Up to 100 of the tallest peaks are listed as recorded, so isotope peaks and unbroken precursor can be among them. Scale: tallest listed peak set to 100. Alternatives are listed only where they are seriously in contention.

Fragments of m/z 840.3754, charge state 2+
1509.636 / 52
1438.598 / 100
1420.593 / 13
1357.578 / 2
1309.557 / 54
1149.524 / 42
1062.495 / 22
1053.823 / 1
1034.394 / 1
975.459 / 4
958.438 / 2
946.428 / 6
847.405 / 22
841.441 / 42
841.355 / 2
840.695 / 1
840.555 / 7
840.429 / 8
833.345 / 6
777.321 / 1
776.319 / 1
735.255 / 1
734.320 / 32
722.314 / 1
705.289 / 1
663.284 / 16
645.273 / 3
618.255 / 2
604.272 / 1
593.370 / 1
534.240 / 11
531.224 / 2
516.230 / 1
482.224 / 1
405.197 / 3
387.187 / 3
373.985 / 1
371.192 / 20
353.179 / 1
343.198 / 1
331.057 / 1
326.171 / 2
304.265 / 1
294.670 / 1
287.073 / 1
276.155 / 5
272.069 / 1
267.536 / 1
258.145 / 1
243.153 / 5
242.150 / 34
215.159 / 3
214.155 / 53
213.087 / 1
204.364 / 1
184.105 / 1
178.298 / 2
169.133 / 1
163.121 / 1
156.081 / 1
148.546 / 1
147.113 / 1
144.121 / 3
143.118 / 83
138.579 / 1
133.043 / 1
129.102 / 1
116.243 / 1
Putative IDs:
1) [+57.0215]-IAEC[+57.0215]SSQLAEEEEK [fair, 70%]
Assignments: y1 at 147.11 | y2 at 276.16 | y3 at 405.20 | y4 at 534.24 | y5 at 663.28 | y6 at 734.32 | y7 at 847.41 | y8 at 975.46 | y9 at 1062.50 | y10 at 1149.52 | y11 at 1309.56 | y12 at 1438.60 | y13 at 1509.64 | b2 at 242.15 | b3 at 371.19 | b4 at 531.22 | b5 at 618.26 | b6 at 705.29 | b7 at 833.35 | b8 at 946.43 | y1-H2O at 129.10 | y2-H2O at 258.15 | y3-H2O at 387.19 | y4-H2O at 516.23 | y5-H2O at 645.27 | y8-NH3 at 958.44 | y12-H2O at 1420.59 | b3-H2O at 353.18 | a1 at 143.12 | a2 at 214.16 | a3 at 343.20 | immonium C(cam) at 133.04 | a1 13C at 144.12 | a2 13C at 215.16 | b2 13C at 243.15

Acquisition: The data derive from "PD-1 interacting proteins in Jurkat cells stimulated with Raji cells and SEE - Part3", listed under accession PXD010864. The sample originates from Homo sapiens. Peptides were produced with trypsin as the protease. Spectrometer: Orbitrap Fusion Lumos. Peaks come from MaxQuant's processed lists, in which most multiply charged fragments are given as 1+.